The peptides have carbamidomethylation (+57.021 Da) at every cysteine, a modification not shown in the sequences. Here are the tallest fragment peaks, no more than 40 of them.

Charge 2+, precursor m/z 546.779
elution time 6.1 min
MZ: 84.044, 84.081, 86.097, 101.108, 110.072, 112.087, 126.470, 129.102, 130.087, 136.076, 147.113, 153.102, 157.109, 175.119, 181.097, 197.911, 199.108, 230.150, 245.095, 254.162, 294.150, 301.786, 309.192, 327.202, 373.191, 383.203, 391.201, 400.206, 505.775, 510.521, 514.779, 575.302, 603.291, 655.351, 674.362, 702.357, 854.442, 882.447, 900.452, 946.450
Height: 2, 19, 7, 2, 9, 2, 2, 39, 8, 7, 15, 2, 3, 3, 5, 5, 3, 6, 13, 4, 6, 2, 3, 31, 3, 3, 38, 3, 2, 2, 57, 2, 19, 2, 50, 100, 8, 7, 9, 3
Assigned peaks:
ion	m/z
y1	147.113
y2	294.150
y3	391.201
b2	254.162
b3	383.203
b5	603.291
b6	702.357
b7^2	400.206
b8	946.450
y1-H2O	129.102
y1-NH3	130.087
y2-CH4SO	230.150
y3-CH4SO	327.202
y3-H2O	373.191
b8-CH4SO	882.447
a6	674.362
precursor-CH4SO^2	514.779
internal PM[Oxidation]	245.095
immonium E-H2O	84.044
immonium K-NH3	84.081
immonium K	101.108
immonium R-NH3	112.087
immonium Y	136.076
What it could be:
1) RPEGYVPM[Oxidation]K: 0.99
Modified residues: oxidation on M8 | Formula: C48H77N13O14S | Intensity explained: 86% | Bond coverage: 6 of 8 | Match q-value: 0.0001 | From protein: Uncharacterized protein (SMACR_06085, A0A8S8ZPP3) | Protein positions: 288-296 | Taxon: Sordaria macrospora | Order not shown by the fragments: R1-P2, G4-Y5

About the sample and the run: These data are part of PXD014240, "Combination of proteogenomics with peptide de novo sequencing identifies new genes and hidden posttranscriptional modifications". Source organism: Sordaria macrospora. Conditions of this sample: strain: R19027 (wild type); genotype: wild type; genome: PRJNA391581; material: mycelium; time: 7 days; medium: BMM liquid medium; method: trypsin digestion, pH 8. The protein sample was treated with trypsin for digestion.